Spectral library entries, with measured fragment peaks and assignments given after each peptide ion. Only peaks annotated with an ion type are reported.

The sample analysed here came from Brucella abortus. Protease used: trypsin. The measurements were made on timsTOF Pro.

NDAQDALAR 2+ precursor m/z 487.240
230.079 8.1 <b2+>
301.114 8.2 <b3+>
315.133 10.5 <int. DAQ>
342.211 18.2 <y3-NH3+>
430.276 60.0 <y4+>
545.305 100.0 <y5+>
655.361 16.4 <y6-H2O+>
656.337 43.4 <y6-NH3+>
673.363 86.5 <y6+>
727.369 8.2 <y7-NH3+>
744.399 62.5 <y7+>
859.429 20.5 <y8+>
ID confidence: firm

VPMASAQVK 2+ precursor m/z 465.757
374.239 6.4 <y3+>
457.242 6.6 <prec-NH3++>
532.309 12.4 <y5+>
603.347 71.5 <y6+>
685.339 4.4 <b7+>
734.387 52.3 <y7+>
831.441 100.0 <y8+>
ID confidence: firm

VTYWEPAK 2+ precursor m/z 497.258
315.203 100.0 <y3+>
426.233 32.3 <y4-H2O+>
444.242 25.4 <y4+>
630.319 78.8 <y5+>
793.393 57.0 <y6+>
894.431 25.6 <y7+>
ID confidence: firm

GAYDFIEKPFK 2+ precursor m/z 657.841
391.235 34.7 <y3+>
426.165 65.6 <int. YDF>
512.283 16.7 <y8++>
519.327 79.9 <y4+>
554.224 58.5 <b5+>
593.811 96.2 <y9++>
629.332 21.8 <y10++>
630.353 19.4 <y5-H2O+>
648.373 78.6 <y5+>
649.331 23.8 <prec-NH3++>
761.458 100.0 <y6+>
908.521 39.5 <y7+>
1023.560 63.6 <y8+>
ID confidence: firm

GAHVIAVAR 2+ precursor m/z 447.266
237.137 3.8 <int. HV>
238.130 7.8 <a3+>
266.127 22.6 <b3+>
328.200 4.1 <y3-NH3+>
337.196 8.1 <a4+>
350.217 4.8 <int. HVI>
365.190 18.4 <b4+>
383.240 20.0 <y7++>
416.262 20.8 <y4+>
418.758 3.8 <y8++>
512.322 4.2 <y5-NH3+>
529.347 70.3 <y5+>
628.414 100.0 <y6+>
765.478 3.8 <y7+>
893.531 16.0 <prec+>
ID confidence: good

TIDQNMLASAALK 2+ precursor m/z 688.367
215.140 19.4 <b2+>
331.233 18.1 <y3+>
489.303 35.6 <y5+>
560.345 62.3 <y6+>
673.424 52.3 <y7+>
686.286 15.5 <b6-NH3+>
804.465 57.2 <y8+>
816.395 19.7 <b7+>
918.512 22.2 <y9+>
1144.585 16.7 <y11-NH3+>
1161.590 100.0 <y11+>
1375.725 35.2 <prec+>
ID confidence: firm